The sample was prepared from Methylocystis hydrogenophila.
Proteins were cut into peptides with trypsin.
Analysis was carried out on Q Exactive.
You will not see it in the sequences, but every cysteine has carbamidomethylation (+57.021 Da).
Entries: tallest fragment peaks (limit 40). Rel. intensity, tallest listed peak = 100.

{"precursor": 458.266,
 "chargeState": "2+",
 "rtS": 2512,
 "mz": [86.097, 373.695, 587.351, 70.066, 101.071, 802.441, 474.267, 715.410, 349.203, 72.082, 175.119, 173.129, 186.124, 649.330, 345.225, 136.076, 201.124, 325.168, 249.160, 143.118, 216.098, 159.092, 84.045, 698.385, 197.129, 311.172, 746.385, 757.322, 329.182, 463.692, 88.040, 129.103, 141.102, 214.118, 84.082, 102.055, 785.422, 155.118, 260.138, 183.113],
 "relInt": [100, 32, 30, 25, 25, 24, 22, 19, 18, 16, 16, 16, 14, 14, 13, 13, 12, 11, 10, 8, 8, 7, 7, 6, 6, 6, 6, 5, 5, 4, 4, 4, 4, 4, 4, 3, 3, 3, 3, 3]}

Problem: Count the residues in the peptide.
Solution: 8 residues long.

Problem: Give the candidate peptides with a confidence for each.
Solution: LSQIEGLR (confidence 0.99)

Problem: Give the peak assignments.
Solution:
86.097: imm. L/I
587.351: y5+
101.071: imm. Q
802.441: y7+
474.267: y4+
715.410: y6+
349.203: y6-H2O++
175.119: y1+
173.129: a2+
345.225: y3+
201.124: b2+
216.098: int SQ
84.045: imm. E-H2O
698.385: y6-NH3+
311.172: b3-H2O+
329.182: b3+
102.055: imm. E
785.422: y7-NH3+
183.113: b2-H2O+

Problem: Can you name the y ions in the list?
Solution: y1, y3, y4, y5, y6 and y7.